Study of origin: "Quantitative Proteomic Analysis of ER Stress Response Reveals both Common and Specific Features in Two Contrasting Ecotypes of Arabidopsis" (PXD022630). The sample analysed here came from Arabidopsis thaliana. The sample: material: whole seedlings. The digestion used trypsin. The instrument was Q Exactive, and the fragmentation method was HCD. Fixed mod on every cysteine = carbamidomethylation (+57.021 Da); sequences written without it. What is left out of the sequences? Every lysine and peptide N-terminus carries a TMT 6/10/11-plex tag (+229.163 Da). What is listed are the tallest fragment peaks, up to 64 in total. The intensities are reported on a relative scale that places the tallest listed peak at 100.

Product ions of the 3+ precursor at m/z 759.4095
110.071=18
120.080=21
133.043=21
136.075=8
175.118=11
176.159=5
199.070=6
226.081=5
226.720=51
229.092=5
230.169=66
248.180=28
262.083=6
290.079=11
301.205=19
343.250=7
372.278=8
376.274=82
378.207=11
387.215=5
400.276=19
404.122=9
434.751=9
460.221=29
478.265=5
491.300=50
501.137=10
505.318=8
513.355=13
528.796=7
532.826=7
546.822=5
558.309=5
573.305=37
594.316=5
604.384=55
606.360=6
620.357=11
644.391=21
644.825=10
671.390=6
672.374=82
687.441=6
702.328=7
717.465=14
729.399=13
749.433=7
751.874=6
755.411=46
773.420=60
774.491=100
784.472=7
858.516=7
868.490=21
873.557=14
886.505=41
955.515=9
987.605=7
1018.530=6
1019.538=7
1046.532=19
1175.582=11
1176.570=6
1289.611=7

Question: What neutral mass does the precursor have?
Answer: 2275.207 Da, found by subtracting 1.00728 from the m/z and multiplying the difference by 3.

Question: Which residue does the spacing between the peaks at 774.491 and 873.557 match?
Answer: Gap of 99.066 observed, consistent with residue mass 99.068 for valine (V).

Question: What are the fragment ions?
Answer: 376.274 (y1), 491.300 (y2), 604.384 (y3), 717.465 (y4), 774.491 (y5), 873.557 (y6), 987.605 (y7), 460.221 (b2), 573.305 (b3), 672.374 (b4), 773.420 (b5), 886.505 (b6), 1046.532 (b7), 1175.582 (b8), 1289.611 (b9), 755.411 (b5-H2O), 868.490 (b6-H2O), 858.516 (a6), 1018.530 (a7), 229.092 (internal NN), 262.083 (internal CE-CO), 290.079 (internal CE), 404.122 (internal CEN), 133.043 (immonium C(cam)), 230.169 (intact tag), 1019.538 (a7+i), 1176.570 (b8+i)

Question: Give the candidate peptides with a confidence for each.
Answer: DDLVTLCENNVGLLDK
Match probability: 0.99

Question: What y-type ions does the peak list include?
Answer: y1, y2, y3, y4, y5, y6 and y7.